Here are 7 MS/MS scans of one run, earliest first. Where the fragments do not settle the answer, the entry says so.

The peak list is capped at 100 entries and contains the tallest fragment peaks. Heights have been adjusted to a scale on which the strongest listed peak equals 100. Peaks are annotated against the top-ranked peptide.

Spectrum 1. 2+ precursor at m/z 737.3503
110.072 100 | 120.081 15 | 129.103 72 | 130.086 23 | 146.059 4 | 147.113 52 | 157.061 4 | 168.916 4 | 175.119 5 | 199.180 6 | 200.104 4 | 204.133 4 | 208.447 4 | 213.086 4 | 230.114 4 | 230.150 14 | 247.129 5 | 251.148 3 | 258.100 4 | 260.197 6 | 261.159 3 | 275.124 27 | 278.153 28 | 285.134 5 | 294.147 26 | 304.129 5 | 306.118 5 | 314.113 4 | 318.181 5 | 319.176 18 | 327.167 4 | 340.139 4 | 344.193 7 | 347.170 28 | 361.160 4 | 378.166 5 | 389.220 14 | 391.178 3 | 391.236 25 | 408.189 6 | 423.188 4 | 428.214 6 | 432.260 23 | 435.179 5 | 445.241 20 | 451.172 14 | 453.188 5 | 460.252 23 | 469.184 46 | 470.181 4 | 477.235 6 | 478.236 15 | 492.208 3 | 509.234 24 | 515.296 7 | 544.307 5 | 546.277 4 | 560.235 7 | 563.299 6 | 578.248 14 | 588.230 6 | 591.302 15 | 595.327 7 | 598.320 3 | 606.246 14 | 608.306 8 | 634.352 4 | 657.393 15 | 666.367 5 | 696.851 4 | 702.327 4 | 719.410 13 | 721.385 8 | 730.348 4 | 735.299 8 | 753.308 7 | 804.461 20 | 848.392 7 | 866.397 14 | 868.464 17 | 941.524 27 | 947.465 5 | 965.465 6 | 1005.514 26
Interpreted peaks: 110.07 -> imm H, 120.08 -> imm F, 129.10 -> y1-18, 130.09 -> y1-17, 147.11 -> y1, 230.15 -> y2-64, 247.13 -> int. HH-28, 261.16 -> int. FL, 275.12 -> int. HH, 285.13 -> int. HF, 294.15 -> y2, 304.13 -> a2, 314.11 -> b2-18, 340.14 -> int. W(ox)H, 344.19 -> y3-64, 408.19 -> y3, 445.24 -> y4-64, 451.17 -> b3-18, 469.18 -> b3, 492.21 -> y4-17, 509.23 -> y4, 544.31 -> y5-64, 578.25 -> a4, 588.23 -> b4-18, 606.25 -> b4, 608.31 -> y5, 657.39 -> y6-64, 721.39 -> y6, 735.30 -> b5-18, 753.31 -> b5, 804.46 -> y7-64, 848.39 -> b6-18, 866.40 -> b6, 868.46 -> y7, 941.52 -> y8-64, 947.47 -> b7-18, 965.47 -> b7, 1005.51 -> y8
Candidate: EW(ox)HHFLVTNM(ox)K
Confidence: 0.70
Not ruled out: none of these (0.30)
Precursor neutral mass: 1472.686 Da

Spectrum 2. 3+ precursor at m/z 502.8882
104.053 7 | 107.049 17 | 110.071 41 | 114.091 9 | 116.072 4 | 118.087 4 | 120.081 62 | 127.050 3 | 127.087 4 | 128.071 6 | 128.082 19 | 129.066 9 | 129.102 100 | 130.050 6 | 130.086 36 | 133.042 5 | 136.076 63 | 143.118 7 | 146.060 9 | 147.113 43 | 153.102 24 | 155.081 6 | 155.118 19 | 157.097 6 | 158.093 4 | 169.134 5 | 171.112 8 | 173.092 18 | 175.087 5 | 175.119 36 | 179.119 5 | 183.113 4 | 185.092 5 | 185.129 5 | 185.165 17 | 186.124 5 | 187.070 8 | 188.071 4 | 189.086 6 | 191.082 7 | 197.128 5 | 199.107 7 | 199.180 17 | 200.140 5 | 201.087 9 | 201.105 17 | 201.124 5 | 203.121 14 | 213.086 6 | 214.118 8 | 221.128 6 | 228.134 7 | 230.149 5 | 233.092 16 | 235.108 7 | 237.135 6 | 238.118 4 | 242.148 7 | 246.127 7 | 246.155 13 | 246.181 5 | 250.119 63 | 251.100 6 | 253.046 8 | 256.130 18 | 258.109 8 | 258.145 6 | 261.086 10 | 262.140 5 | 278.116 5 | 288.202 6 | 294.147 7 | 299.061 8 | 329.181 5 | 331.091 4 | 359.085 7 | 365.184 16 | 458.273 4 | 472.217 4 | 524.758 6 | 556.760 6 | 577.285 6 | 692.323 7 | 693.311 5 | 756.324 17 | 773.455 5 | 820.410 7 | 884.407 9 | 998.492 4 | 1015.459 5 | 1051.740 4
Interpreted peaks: 104.05 -> imm M, 120.08 -> imm F, 129.10 -> y1-18, 130.09 -> y1-17, 136.08 -> imm Y, 147.11 -> y1, 230.15 -> y2-64, 250.12 -> a2, 261.09 -> b2-17, 278.12 -> b2, 294.15 -> y2, 365.18 -> y3, 524.76 -> y9-64^2, 556.76 -> y9^2, 692.32 -> y6-64, 756.32 -> y6, 884.41 -> y7, 1015.46 -> y8
Candidate: NYDPMKDFEAM(ox)K as its M+2 isotope
Confidence: 0.99
Modifications: oxidation on M11
Chemical formula: C65H97N15O22S2
Share of listed intensity explained: 43%
Bonds covered: 8 of 11
Precursor neutral mass: 1505.643 Da (M+2 peak)
Order not fixed by the main ion series: N1-Y2, D7-E9

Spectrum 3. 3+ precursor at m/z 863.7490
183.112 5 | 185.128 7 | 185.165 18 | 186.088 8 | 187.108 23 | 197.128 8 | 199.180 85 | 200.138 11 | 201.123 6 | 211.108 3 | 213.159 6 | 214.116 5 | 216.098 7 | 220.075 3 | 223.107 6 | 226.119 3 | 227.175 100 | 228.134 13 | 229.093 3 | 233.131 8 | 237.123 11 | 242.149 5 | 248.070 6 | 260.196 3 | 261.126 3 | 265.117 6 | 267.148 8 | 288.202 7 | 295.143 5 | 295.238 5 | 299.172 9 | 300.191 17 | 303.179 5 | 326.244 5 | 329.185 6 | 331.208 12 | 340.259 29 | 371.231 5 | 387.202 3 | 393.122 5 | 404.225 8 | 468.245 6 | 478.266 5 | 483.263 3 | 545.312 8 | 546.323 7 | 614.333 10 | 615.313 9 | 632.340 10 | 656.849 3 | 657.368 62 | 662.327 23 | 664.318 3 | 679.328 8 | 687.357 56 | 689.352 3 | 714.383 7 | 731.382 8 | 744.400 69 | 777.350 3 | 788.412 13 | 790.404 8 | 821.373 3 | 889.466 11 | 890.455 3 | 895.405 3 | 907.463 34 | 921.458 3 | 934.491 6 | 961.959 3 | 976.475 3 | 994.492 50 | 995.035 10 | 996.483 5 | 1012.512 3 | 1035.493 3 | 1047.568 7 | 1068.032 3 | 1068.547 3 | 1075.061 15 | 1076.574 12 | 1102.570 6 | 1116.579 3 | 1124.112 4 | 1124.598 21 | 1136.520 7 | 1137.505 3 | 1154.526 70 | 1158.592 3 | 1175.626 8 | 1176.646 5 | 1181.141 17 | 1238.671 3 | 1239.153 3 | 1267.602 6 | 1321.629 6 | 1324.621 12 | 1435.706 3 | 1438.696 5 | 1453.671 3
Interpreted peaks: 187.11 -> b2, 299.17 -> int. LAN, 300.19 -> b3, 329.19 -> y6^2, 331.21 -> y3, 371.23 -> b4, 468.25 -> b5-17, 614.33 -> b6-18, 615.31 -> b6-17, 632.34 -> b6, 657.37 -> y6, 714.38 -> b7-17, 744.40 -> y7, 821.37 -> y15^2, 907.46 -> y8, 976.48 -> y9-18, 994.49 -> y9, 1136.52 -> y10-18, 1137.51 -> y10-17, 1154.53 -> y10, 1267.60 -> y11, 1321.63 -> b13, 1324.62 -> y12, 1453.67 -> y13
Candidate: SVLANFVSESTEGIC(cam)SYSPTQGVR as its M+1 isotope
Confidence: 0.99
Modifications: carbamidomethylation on C15
Chemical formula: C110H174N30O40S
Share of listed intensity explained: 37%
Bonds covered: 14 of 23
Protein's organism: Taeniopygia guttata
Precursor neutral mass: 2588.225 Da (M+1 peak)
Order not fixed by the main ion series: S1-V2, N5-F6, V7-E9, S10-T11, P19-Q21, G22-R24

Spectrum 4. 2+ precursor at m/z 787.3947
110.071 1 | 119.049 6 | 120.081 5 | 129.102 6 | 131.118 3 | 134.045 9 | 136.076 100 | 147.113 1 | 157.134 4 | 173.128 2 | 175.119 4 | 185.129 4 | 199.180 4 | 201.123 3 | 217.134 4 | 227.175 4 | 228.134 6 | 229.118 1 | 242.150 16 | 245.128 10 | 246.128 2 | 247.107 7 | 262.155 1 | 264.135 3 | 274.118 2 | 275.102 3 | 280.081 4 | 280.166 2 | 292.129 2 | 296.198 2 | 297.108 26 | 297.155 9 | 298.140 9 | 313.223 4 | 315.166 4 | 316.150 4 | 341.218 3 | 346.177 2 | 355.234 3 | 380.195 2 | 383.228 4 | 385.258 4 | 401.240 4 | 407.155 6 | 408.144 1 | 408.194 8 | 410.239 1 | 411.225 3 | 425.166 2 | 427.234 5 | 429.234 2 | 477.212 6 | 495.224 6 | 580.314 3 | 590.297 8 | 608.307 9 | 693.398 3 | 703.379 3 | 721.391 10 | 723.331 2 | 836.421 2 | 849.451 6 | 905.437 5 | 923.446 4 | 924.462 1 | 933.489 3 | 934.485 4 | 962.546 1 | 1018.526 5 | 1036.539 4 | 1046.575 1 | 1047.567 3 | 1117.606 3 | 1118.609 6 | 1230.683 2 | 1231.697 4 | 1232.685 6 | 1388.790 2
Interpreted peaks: 120.08 -> imm F, 134.05 -> y1, 136.08 -> imm Y, 199.18 -> int. LL-28, 201.12 -> a2, 217.13 -> int. PF-28, 227.18 -> int. LL, 229.12 -> b2, 242.15 -> int. LQ, 245.13 -> int. PF, 264.14 -> int. QY-28, 292.13 -> int. QY, 297.11 -> y2, 298.14 -> b3-18, 316.15 -> b3, 355.23 -> int. LLQ, 401.24 -> a4, 407.16 -> y3-18, 408.14 -> y3-17, 408.19 -> int. PFY, 411.23 -> b4-18, 425.17 -> y3, 429.23 -> b4, 495.22 -> int. PFYS, 608.31 -> int. PFYSL, 721.39 -> int. PFYSLL, 836.42 -> b7, 905.44 -> b8-18, 923.45 -> b8, 1018.53 -> b9-18, 1036.54 -> b9
Candidate: LN(deam)SIPFYSLLQYD
Confidence: 0.80
Not ruled out: none of these (0.20)
Precursor neutral mass: 1572.775 Da

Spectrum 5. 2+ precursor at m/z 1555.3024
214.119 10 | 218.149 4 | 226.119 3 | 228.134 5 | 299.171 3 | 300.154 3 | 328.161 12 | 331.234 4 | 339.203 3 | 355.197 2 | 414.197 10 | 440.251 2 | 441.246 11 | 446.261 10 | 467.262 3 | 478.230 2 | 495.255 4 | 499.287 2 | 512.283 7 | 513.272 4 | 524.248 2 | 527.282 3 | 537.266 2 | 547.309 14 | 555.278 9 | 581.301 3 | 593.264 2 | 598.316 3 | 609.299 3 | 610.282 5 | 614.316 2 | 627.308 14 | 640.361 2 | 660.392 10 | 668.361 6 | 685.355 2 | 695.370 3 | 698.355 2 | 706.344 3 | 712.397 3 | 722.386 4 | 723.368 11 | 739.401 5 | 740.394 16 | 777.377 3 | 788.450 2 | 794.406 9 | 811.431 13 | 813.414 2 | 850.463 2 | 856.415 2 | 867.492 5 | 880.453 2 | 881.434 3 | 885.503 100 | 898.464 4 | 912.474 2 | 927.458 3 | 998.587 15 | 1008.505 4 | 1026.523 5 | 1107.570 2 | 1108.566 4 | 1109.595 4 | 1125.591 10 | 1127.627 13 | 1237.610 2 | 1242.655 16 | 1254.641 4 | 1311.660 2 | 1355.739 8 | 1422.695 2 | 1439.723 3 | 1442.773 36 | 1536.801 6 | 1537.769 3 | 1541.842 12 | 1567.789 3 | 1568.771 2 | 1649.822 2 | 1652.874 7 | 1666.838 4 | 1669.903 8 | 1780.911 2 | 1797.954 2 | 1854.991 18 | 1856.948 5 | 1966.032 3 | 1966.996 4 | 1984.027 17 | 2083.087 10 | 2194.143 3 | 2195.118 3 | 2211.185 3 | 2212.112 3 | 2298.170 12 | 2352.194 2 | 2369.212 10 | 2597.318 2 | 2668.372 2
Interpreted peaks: 214.12 -> b2, 218.15 -> y2, 226.12 -> int. PQ, 228.13 -> int. NL, 299.17 -> int. NLA, 300.15 -> int. LAD, 328.16 -> b3, 331.23 -> y3, 339.20 -> int. LPQ, 414.20 -> int. NLAD, 440.25 -> int. PQLT, 441.25 -> b4, 446.26 -> y4, 495.26 -> b5-17, 512.28 -> b5, 547.31 -> y5, 555.28 -> int. PQLTD, 609.30 -> b6-18, 610.28 -> b6-17, 627.31 -> b6, 660.39 -> y6, 668.36 -> int. PQLTDI, 712.40 -> a7, 722.39 -> b7-18, 723.37 -> b7-17, 740.39 -> b7, 788.45 -> y7, 794.41 -> b8-17, 811.43 -> b8, 867.49 -> y8-18, 880.45 -> b9-18, 881.43 -> b9-17, 885.50 -> y8, 898.46 -> b9, 998.59 -> y9, 1008.51 -> b10-18, 1026.52 -> b10, 1107.57 -> b11-18, 1108.57 -> b11-17, 1125.59 -> b11, 1127.63 -> y10, 1237.61 -> b12-17, 1242.66 -> y11, 1254.64 -> b12, 1311.66 -> b13, 1355.74 -> y12, 1422.70 -> b14-17, 1439.72 -> b14, 1442.77 -> y13, 1541.84 -> y14, 1649.82 -> b16-17, 1652.87 -> y15-17, 1666.84 -> b16, 1669.90 -> y15, 1797.95 -> y16, 1854.99 -> y17, 1966.03 -> y18-18, 1967.00 -> y18-17, 1984.03 -> y18, 2083.09 -> y19, 2194.14 -> y20-17, 2298.17 -> y21, 2352.19 -> y22-17, 2369.21 -> y22, 2597.32 -> y24, 2668.37 -> y25
Candidate: NVNLADIASQVEGQQVSLDELPQLTDIAK as its M+1 isotope
Confidence: 0.99
Modifications: none
Chemical formula: C133H222N36O49
Share of listed intensity explained: 86%
Bonds covered: 26 of 28
Protein's organism: Taeniopygia guttata
Precursor neutral mass: 3108.590 Da (M+1 peak)
Order not fixed by the main ion series: N1-V2, A28-K29

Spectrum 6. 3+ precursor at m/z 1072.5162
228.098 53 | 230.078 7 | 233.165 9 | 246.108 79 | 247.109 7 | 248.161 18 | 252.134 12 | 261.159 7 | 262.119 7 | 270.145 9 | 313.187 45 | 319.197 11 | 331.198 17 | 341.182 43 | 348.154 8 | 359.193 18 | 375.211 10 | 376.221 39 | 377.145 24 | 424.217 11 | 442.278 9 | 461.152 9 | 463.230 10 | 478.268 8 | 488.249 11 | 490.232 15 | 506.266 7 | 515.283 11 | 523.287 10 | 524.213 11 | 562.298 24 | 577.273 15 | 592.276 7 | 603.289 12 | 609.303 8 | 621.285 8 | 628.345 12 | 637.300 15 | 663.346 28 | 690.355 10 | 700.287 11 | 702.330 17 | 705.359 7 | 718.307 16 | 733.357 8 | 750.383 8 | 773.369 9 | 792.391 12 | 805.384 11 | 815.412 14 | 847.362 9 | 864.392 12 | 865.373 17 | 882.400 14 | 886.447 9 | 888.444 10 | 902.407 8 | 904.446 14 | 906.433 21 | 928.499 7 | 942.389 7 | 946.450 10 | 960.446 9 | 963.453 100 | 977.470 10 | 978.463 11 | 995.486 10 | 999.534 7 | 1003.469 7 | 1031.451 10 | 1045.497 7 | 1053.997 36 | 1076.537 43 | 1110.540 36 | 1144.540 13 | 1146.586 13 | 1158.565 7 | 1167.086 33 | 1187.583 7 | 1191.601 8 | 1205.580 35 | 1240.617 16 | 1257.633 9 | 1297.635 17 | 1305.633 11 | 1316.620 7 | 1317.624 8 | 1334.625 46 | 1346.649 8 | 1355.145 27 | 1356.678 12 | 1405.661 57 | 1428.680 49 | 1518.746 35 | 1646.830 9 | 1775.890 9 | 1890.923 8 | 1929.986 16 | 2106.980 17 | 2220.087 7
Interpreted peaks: 228.10 -> b3-18, 230.08 -> int. DN, 233.17 -> int. IF-28, 246.11 -> b3, 248.16 -> y2, 261.16 -> int. IF, 262.12 -> int. NF, 319.20 -> y3, 331.20 -> a4, 341.18 -> b4-18, 359.19 -> b4, 376.22 -> y4, 377.15 -> int. FDN, 461.15 -> int. TDDE, 478.27 -> a5, 488.25 -> b5-18, 490.23 -> int. IFDN, 506.27 -> b5, 524.21 -> int. FDNF, 562.30 -> y5, 603.29 -> y11^2, 621.29 -> b6, 663.35 -> y6, 718.31 -> b7-17, 792.39 -> y7, 815.41 -> y15-17^2, 864.39 -> b8-18, 865.37 -> b8-17, 882.40 -> b8, 888.44 -> y16^2, 906.43 -> y8, 963.45 -> y9, 977.47 -> b9-18, 978.46 -> b9-17, 995.49 -> b9, 1003.47 -> y18^2, 1054.00 -> y19^2, 1076.54 -> y10, 1110.54 -> y20^2, 1158.57 -> y21-17^2, 1167.09 -> y21^2, 1191.60 -> b11-18, 1205.58 -> y11, 1240.62 -> y22^2, 1297.64 -> y23^2, 1316.62 -> y12-18, 1317.62 -> y12-18 M+1, 1334.63 -> y12, 1346.65 -> y24-17^2, 1355.15 -> y24^2, 1405.66 -> y13, 1428.68 -> y25^2, 1518.75 -> y14, 1646.83 -> y15, 1775.89 -> y16, 1890.92 -> y17, 2106.98 -> y19, 2220.09 -> y20
Candidate: SGTIFDNFLITDDEKLAEEIGNETWGATK as its M+1 isotope
Confidence: 0.99
Modifications: none
Chemical formula: C142H216N34O51
Share of listed intensity explained: 73%
Bonds covered: 25 of 28
Protein's organism: Taeniopygia guttata
Precursor neutral mass: 3214.527 Da (M+1 peak)
Order not fixed by the main ion series: S1-T3, T28-K29

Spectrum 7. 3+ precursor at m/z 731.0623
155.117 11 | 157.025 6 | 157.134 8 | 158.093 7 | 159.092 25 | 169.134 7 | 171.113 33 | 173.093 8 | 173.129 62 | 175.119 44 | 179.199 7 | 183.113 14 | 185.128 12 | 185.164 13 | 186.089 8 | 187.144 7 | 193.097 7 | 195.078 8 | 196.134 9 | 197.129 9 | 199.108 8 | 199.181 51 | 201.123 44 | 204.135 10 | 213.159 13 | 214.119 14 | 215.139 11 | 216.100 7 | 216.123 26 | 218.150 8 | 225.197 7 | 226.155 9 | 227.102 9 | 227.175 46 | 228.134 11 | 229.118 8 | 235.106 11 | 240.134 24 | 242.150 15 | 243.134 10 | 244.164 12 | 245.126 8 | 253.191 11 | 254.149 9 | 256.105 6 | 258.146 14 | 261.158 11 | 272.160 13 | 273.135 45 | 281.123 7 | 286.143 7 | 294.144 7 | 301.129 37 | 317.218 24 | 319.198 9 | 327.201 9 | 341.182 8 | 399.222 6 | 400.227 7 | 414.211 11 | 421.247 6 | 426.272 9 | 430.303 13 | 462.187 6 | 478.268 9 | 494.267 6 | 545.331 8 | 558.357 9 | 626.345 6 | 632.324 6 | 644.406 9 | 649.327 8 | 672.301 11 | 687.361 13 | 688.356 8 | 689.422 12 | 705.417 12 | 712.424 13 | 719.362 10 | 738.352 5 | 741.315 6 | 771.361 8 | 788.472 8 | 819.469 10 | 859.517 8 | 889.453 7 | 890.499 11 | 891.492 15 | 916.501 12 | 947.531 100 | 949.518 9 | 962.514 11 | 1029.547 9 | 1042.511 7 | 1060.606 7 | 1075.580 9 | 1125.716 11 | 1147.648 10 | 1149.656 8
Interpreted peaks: 159.09 -> imm W, 240.13 -> int. VTG-18, 242.15 -> int. IGA, 254.15 -> int. TGL-18, 258.15 -> int. VTG, 272.16 -> int. TGL, 273.14 -> a2, 301.13 -> b2, 317.22 -> y3, 414.21 -> b3, 430.30 -> y4, 558.36 -> y5, 672.30 -> b5, 705.42 -> y6, 771.36 -> b6, 819.47 -> y7, 890.50 -> y8, 947.53 -> y9, 1029.55 -> y19-17^2, 1042.51 -> b9, 1060.61 -> y10, 1147.65 -> y11
Candidate: NWIEEVTGLSIGANFQLGLK as its M+2 isotope
Confidence: 0.99
Modifications: none
Chemical formula: C100H157N25O30
Share of listed intensity explained: 31%
Bonds covered: 13 of 19
Protein's organism: Taeniopygia guttata
Precursor neutral mass: 2190.165 Da (M+2 peak)
Order not fixed by the main ion series: N1-W2, T7-L9, G18-K20

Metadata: Origin (species): Taeniopygia guttata. Sample details: run type: fraction series; extract: RIPA buffer protein extract, SDS-PAGE in-gel tryptic digest. Protease used: trypsin. Fragmentation: HCD; instrument: Q Exactive.